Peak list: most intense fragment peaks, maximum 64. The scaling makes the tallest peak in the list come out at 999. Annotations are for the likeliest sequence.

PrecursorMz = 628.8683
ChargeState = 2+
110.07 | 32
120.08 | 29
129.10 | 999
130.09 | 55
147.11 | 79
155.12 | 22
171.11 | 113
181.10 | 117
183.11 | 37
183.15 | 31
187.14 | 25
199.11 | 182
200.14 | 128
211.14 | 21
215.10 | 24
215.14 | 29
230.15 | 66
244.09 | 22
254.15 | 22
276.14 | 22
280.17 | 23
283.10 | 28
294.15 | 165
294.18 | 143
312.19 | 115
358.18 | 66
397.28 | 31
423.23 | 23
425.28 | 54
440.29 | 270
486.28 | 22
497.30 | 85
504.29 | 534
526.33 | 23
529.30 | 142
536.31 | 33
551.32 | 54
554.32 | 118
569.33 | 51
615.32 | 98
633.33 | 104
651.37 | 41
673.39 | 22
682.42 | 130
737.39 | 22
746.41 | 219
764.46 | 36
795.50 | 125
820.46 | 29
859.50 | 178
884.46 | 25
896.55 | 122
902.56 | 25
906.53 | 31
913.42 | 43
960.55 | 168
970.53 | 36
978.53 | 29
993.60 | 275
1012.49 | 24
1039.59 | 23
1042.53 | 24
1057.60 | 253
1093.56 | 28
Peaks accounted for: y1-H2O (129.10); y1-NH3 (130.09); y1 (147.11); b2-NH3 (183.11); b2 (200.14); y2-CH4SO (230.15); y2-H2O (276.14); b3-NH3 (280.17); y2 (294.15); internal PTI-H2O (294.18); internal PTI (312.19); internal PIM[Oxidation] (358.18); internal PTIL (425.28); y4-CH4SO (440.29); y4-H2O (486.28); y9-CH4SO++ (497.30); y4 (504.29); y9++ (529.30); internal PTILE (554.32); y5-CH4SO (569.33); y5-H2O (615.32); y5 (633.33); internal PTILEP (651.37); y6-CH4SO (682.42); y6 (746.41); y7-CH4SO (795.50); y7 (859.50); y8-CH4SO (896.55); y8 (960.55); y9-CH4SO (993.60); y9-H2O (1039.59); y9 (1057.60)
Interpretation: AKPTILEPIM[Oxidation]K - very strong, 99%
Calculated monoisotopic mass: 1255.7210 Da | Error: +0.8 ppm | Intensity explained: 80% | Bonds covered: 8 of 10 | Neutral mass: 1255.722 Da | Order not shown by the fragments: A1-K2, P8-I9

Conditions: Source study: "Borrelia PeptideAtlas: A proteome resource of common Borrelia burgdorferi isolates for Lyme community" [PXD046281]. The sample material stems from Borreliella burgdorferi.